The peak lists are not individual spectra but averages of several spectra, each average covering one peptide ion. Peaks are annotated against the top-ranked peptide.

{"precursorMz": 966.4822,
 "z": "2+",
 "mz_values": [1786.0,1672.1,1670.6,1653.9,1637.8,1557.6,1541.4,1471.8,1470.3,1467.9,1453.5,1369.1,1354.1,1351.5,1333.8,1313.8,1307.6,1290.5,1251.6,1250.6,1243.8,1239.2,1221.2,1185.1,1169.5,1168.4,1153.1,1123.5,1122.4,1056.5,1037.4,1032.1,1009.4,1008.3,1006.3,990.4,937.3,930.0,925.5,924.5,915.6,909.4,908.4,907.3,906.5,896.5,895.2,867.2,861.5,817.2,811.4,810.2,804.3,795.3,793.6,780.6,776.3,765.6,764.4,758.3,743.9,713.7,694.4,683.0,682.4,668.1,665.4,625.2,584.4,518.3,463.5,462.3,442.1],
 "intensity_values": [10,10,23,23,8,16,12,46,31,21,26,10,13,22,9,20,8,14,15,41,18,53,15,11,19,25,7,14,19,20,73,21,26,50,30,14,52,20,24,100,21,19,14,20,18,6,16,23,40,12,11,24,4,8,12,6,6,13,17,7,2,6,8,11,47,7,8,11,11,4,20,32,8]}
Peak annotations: 462.3 (y4); 625.2 (y5); 682.4 (y6); 810.2 (y7); 924.5 (y8); 1037.4 (y9); 1168.4 (y10); 1239.2 (y11); 1637.8 (y15); 764.4 (b7); 895.2 (b8); 1008.3 (b9); 1122.4 (b10); 1250.6 (b11); 1307.6 (b12); 1470.3 (b13); 1557.6 (b14); 1670.6 (b15); 907.3 (y8-NH3); 1351.5 (y12-NH3); 990.4 (b9-H2O); 1290.5 (b12-NH3); 1453.5 (b13-NH3); 908.4 (y8-NH3 iso1); 925.5 (y8 iso1); 1009.4 (b9 iso1); 1123.5 (b10 iso1); 1169.5 (y10 iso1); 1251.6 (b11 iso1)
First choice: FFAVVEAMLNQGYSIDK
Confidence: high
Alternatives: none found
Mods: none
Formula: C89H134N20O26S
Calculated mass: 1930.9499 Da
From protein: Carbamoyl phosphate synthase arginine-specific large chain, mitochondrial (arg4, O94313)
Protein positions: 504-520
Taxon: Schizosaccharomyces pombe
Residues whose order the peaks leave open: A3-E6, D16-K17

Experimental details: In terms of species, the sample is from Schizosaccharomyces pombe. Fragmentation by CID. Low-resolution MS/MS; allow 0.5 m/z on fragment masses.